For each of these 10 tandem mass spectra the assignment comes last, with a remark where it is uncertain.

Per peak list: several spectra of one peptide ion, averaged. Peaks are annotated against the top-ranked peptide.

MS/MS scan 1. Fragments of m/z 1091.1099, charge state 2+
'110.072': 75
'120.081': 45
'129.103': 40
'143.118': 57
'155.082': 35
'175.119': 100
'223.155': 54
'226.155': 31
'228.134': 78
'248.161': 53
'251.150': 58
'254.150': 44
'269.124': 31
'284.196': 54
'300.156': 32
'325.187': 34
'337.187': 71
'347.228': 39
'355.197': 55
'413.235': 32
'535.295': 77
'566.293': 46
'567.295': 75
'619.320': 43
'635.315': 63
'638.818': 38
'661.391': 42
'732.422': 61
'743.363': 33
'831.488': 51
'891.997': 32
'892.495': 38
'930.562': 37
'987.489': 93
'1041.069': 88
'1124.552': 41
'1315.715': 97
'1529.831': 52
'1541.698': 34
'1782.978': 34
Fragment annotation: y1-H2O (129.103), a2 (143.118), internal-GAV (228.134), y2 (248.161), internal-PGV (254.150), b3 (284.196), y3 (347.228), internal-PGVT (355.197), b6-H2O (535.295), y7 (661.391), y8 (732.422), y9 (831.488), y19++ (891.997), y19++ 13C (892.495), y10 (930.562), y14 (1315.715), y16 (1529.831), y19 (1782.978)
Hits:
- AVIN[Deamidated]PGVTIGDNVVVASGAVVTK | highly likely

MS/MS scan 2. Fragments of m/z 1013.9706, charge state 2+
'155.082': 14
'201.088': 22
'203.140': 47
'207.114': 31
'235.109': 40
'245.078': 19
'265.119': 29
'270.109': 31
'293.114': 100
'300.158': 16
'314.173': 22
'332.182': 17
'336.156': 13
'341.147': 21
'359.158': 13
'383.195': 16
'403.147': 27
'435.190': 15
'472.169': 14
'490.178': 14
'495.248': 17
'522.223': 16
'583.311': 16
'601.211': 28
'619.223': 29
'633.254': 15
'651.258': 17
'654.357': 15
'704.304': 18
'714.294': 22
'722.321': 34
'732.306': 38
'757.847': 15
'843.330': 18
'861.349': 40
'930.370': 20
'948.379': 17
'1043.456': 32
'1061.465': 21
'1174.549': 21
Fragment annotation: internal-EA (201.088), y2 (203.140), internal-AY-CO (207.114), internal-AY (235.109), internal-DE (245.078), internal-YE-CO (265.119), internal-YE (293.114), internal-LDA (300.158), y3-H2O (314.173), y3 (332.182), internal-TAY (336.156), internal-DATA (359.158), b4 (403.147), internal-AYEA (435.190), b5-H2O (472.169), b5 (490.178), y4 (495.248), b6-H2O (601.211), b6 (619.223), a7 (704.304), b7-H2O (714.294), b7 (732.306), b8-H2O (843.330), b8 (861.349), b9-H2O (930.370), b9 (948.379), b10-H2O (1043.456), b10 (1061.465), b11 (1174.549)
Hits:
- ASDESELESLLDATAYEAL | almost certain

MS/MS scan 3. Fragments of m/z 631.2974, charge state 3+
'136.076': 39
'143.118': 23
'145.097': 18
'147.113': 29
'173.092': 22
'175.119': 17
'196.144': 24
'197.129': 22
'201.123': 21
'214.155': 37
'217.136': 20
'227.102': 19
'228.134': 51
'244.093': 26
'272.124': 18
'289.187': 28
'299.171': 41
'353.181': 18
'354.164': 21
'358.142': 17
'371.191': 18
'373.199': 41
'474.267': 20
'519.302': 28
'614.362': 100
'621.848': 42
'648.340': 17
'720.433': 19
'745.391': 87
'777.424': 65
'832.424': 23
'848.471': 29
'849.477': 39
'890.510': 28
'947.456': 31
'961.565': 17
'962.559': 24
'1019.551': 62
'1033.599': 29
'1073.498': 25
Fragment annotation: y3++ (145.097), y1 (147.113), b2 (173.092), y2-NH3 (201.123), y3 (289.187), internal-PEM (358.142), y7++ (373.199), y6 (648.340), y7 (745.391), y8 (832.424), y9 (947.456)
Hits:
- ATIDGLENMN[Deamidated]SPEMVAAK | more likely than not
- ATIDGLEN[Deamidated]MNSPEMVAAK | less likely
The doubt is over which residue is modified.

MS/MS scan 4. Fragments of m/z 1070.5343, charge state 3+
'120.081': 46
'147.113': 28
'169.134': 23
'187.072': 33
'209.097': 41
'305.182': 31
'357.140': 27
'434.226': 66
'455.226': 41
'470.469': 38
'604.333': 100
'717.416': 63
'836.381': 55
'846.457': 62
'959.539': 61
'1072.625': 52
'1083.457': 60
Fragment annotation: y1 (147.113), b2 (187.072), y3 (305.182), y4 (434.226), internal-PASQA (455.226), y6 (604.333), y7 (717.416), y8 (846.457), y9 (959.539), y10 (1072.625), b11 (1083.457)
Hits:
- DALN[Deamidated]GDGENPVPASQAIQVMELIELGIESAK | more likely than not
- DALNGDGEN[Deamidated]PVPASQAIQVMELIELGIESAK | less likely
The doubt is over which residue is modified.

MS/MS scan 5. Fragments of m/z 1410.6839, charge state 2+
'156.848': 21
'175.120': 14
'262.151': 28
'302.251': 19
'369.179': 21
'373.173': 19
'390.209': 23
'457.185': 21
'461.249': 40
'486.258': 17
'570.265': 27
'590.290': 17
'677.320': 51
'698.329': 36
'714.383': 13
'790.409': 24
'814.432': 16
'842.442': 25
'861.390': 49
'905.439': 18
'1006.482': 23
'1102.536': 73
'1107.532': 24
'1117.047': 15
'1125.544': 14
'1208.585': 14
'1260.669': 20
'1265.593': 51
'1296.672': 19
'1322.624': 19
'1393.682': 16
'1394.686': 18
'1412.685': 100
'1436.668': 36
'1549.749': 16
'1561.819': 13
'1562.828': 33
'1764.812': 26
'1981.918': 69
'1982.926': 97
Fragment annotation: y1 (175.120), y2 (262.151), internal-DSAV (373.173), y3 (390.209), y4 (461.249), y5 (590.290), y6 (677.320), y7 (790.409), y8 (905.439), y9 (1006.482), y10 (1107.532), y21-NH3++ (1117.047), y21++ (1125.544), y11 (1208.585), y12 (1322.624), y13 (1436.668), y14 (1549.749)
Hits:
- AVQN[Deamidated]R[Deamidated]LDSAVTNLNNTTTN[Deamidated]LSEAQSR | about even
- AVQN[Deamidated]RLDSAVTN[Deamidated]LNNTTTN[Deamidated]LSEAQSR | about even
The doubt is over which residue is modified.

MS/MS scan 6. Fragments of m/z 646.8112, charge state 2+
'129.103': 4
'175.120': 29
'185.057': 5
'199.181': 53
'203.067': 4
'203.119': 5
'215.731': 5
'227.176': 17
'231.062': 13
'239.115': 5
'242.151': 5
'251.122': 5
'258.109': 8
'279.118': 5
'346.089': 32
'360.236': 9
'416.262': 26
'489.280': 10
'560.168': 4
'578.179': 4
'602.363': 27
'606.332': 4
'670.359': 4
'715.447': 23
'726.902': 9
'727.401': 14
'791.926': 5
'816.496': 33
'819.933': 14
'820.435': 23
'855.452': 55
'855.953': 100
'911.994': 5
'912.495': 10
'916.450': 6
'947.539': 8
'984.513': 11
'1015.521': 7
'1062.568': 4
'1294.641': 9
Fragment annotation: y1 (175.120), a2 (203.067), b2 (231.062), b3 (346.089), y3 (360.236), y4 (489.280), b5-H2O (560.168), b5 (578.179), y5 (602.363), y6 (715.447), y7 (816.496), y8 (947.539), y9 (1062.568)
Hits:
- DDDMTIIEGKR | almost certain

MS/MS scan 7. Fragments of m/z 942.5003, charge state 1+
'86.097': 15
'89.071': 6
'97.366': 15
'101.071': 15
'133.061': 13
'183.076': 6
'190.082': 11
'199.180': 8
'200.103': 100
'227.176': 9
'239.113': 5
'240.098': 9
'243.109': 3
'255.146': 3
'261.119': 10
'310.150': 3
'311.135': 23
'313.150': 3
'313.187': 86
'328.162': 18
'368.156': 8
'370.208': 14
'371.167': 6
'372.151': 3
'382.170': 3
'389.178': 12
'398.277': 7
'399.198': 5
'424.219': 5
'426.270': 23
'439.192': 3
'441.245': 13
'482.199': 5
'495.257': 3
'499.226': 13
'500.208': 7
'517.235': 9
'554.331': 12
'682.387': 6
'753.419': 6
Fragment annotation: Imm-L/I (86.097), Imm-Q (101.071), y1 (133.061), y2 (190.082), internal-II-CO (199.180), b2 (200.103), internal-II (227.176), y3-H2O (243.109), y3 (261.119), b3 (313.187), internal-QQA (328.162), internal-IQQ (370.208), y4-H2O (371.167), y4-NH3 (372.151), y4 (389.178), a4 (398.277), b4 (426.270), internal-IQQA (441.245), y5-NH3 (500.208), y5 (517.235), b5 (554.331), b6 (682.387), b7 (753.419)
Hits:
- AQIIQQAGN | almost certain

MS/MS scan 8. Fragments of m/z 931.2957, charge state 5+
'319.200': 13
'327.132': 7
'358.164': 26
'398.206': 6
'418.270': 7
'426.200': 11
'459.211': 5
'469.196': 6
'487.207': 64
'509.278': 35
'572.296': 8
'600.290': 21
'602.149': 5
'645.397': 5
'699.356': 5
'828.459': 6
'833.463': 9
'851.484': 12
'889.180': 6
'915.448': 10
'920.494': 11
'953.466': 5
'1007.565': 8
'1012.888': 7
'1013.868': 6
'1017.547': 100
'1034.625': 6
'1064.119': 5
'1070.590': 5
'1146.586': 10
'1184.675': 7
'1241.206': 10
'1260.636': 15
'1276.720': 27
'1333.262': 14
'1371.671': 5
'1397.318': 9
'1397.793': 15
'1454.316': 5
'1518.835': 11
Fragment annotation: y3 (319.200), internal-PDN (327.132), b3 (358.164), y4 (418.270), internal-PDNV (426.200), a4 (459.211), b4-H2O (469.196), b4 (487.207), y10++ (509.278), a5 (572.296), b5 (600.290), y6 (645.397), y8 (833.463), y9 (920.494), y10 (1017.547), y11 (1146.586), y12 (1260.636), y13-NH3 (1371.671)
Hits:
- DLEEIPDNVIADLDIHPVKRIEEVLTLALQNEPSGMQVVTAK | highly likely

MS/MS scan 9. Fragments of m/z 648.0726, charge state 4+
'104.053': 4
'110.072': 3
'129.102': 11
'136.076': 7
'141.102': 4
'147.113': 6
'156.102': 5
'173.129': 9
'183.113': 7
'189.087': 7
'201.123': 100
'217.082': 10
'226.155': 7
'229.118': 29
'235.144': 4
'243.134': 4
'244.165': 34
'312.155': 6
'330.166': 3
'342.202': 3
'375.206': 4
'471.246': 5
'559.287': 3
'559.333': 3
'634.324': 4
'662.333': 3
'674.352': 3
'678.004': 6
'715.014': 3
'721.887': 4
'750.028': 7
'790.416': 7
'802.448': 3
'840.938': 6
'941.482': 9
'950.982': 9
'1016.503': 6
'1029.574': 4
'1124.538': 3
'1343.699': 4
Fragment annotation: Imm-M (104.053), Imm-H (110.072), y1-H2O (129.102), Imm-Y (136.076), y1 (147.113), internal-SE-CO (189.087), a2 (201.123), internal-SE (217.082), y2-H2O (226.155), b2 (229.118), y2 (244.165), internal-LSE-H2O (312.155), internal-LSE (330.166), b3 (342.202), y3 (375.206), y18+++ (634.324), y6 (674.352), y19+++ (678.004), y14++ (721.887), y21+++ (750.028), y15++ (790.416), y7 (802.448), y16++ (840.938), y18++ (950.982), y19++ (1016.503), y10 (1029.574), y21++ (1124.538), y13 (1343.699)
Hits:
- DILSEMGYTHVENAGGLKDIAMPK | almost certain

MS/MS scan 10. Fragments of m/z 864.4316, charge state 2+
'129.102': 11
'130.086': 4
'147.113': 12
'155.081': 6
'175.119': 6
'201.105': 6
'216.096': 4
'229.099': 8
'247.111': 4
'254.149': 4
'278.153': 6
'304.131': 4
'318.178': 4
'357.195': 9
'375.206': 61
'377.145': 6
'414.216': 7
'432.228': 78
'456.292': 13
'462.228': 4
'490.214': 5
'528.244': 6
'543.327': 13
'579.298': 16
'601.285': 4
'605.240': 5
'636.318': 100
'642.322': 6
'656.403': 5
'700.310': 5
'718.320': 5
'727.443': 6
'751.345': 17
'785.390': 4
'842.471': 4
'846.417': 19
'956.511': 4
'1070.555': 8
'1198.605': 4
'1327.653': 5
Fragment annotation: y1 (175.119), b3-H2O (254.149), y4 (456.292), y5 (543.327), y6 (656.403), y7 (727.443), y14++ (785.390), y8 (842.471), y9 (956.511), y10 (1070.555), y11 (1198.605), y12 (1327.653)
Hits:
- ASLEEQNNDALSPAIR | almost certain

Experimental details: The biological material was derived from Escherichia coli. For these spectra the fragmentation method was HCD.